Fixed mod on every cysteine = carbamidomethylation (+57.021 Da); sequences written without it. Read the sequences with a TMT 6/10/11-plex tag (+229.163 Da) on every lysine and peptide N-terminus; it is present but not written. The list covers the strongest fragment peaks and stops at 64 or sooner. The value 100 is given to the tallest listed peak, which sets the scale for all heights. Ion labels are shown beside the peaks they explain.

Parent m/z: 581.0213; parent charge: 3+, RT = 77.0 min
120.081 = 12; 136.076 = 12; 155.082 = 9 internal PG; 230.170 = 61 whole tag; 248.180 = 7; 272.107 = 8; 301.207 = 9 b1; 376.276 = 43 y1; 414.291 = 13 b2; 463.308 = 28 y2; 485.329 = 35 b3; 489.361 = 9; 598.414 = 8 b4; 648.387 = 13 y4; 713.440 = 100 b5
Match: ALAIDLPGLGQSK [99%]
Formula: C73[13C]8H139N17[15N]2O22; Precursor error: -7.5 ppm; Explained intensity: 87%; Backbone bonds with an ion: 8 of 12

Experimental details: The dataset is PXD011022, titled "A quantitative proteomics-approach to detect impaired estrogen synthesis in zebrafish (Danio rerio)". organism=Danio rerio. Recorded for this sample: material: liver; time: 21 days exposure. enzyme=trypsin. The spectra were recorded on Q Exactive.